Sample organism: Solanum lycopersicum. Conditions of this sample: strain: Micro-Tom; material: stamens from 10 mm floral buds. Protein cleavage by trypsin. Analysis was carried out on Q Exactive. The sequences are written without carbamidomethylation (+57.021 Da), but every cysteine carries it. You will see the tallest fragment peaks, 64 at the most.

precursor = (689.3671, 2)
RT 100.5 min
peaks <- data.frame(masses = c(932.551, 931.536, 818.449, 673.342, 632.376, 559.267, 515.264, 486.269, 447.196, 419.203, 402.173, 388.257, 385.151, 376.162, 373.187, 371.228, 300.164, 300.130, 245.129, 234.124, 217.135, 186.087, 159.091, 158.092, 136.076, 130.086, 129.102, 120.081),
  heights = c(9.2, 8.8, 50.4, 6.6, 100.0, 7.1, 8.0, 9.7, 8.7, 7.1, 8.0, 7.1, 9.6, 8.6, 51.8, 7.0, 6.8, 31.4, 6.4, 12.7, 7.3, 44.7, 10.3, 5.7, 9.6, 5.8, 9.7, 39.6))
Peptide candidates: {"ANNFLWPFQLK": "99%"}
Chemical formula: C68H96N16O15
Calculated mass: 1376.7241 Da
Precursor error: -3.2 ppm
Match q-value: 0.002
Cleavage: one end was not made by the enzyme
Order not fixed by the main ion series: A1-N2, P7-F8, Q9-K11
Assignments:
  632.376 y5
  373.187 int PFQ
  818.449 y6
  186.087 b2
  120.081 imm(F)
  300.130 b3
  159.091 imm(W)
  486.269 int PFQL
  129.102 y1-H2O
  931.536 y7
  447.196 b4
  376.162 int NNF
  217.135 int PF-CO
  388.257 y3
  559.267 int WPFQ
  419.203 a4
  371.228 y3-NH3
  245.129 int PF
  130.086 y1-NH3
  158.092 a2